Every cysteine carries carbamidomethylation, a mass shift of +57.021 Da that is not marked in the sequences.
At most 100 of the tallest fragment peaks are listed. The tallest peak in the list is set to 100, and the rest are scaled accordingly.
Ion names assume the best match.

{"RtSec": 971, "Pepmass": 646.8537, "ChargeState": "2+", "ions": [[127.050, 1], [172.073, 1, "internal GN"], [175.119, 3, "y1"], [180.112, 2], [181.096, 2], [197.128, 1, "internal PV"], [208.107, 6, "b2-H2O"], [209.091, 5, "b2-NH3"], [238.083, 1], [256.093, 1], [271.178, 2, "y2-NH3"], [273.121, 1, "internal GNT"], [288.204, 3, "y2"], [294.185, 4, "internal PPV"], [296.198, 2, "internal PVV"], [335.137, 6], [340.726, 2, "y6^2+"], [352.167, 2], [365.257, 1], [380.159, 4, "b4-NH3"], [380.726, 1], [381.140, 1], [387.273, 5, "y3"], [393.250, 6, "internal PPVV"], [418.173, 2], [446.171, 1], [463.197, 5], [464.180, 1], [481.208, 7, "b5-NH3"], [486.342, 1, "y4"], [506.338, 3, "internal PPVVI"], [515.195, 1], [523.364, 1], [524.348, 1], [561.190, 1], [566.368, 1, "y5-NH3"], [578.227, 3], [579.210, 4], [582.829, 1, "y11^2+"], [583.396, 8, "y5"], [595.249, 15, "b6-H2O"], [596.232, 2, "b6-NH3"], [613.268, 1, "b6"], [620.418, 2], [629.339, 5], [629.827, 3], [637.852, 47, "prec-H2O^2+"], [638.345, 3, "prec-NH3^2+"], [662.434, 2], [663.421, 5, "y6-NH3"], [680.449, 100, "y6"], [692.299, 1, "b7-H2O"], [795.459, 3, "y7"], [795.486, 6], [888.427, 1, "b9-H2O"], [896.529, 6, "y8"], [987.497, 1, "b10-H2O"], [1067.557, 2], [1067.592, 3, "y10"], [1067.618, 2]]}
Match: QPGNTDPPVVIR - secure, 99%
Modified residues: none
Molecular formula: C56H93N17O18
Intensity explained: 81%
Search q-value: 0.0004
Neutral mass: 1291.693 Da
Order taken from the database: G3-N4

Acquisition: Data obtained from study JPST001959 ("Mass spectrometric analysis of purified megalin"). Organism of origin: Rattus rattus. Megalin was purified from rat tissue and analysed by mass spectrometry to identify co-purified proteins that may be endogenous ligands. The study consists of a single run of the purified megalin preparation. Sample details: extract: purified megalin with co-purified proteins. The peptides result from digestion with trypsin. Acquisition instrument: TripleTOF 5600.